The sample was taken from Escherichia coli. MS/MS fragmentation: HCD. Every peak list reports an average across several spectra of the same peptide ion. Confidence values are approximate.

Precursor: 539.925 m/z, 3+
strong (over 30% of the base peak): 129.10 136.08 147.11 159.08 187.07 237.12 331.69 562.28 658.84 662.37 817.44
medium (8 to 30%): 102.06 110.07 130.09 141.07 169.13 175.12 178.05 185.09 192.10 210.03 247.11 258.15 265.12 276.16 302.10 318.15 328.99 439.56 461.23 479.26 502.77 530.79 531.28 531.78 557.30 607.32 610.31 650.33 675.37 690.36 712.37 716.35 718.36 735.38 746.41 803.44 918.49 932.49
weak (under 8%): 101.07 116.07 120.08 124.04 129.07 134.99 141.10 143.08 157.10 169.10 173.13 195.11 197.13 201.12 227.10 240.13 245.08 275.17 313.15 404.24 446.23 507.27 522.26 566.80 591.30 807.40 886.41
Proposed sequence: GEDPSQLNDPAYRR
Confidence: 0.99
Formula: C67H104N22O25
Explained intensity: 35%
Assignments:
101.07: imm Q
102.06: imm E
136.08: imm Y
159.08: a2
175.12: y1
187.07: b2
302.10: b3
313.15: internal PSQ
331.69: y5++
439.56: y11+++
446.23: y7++
502.77: y8++
566.80: y9++
610.31: y10++
650.33: y11-NH3++
658.84: y11++
662.37: y5
716.35: y12++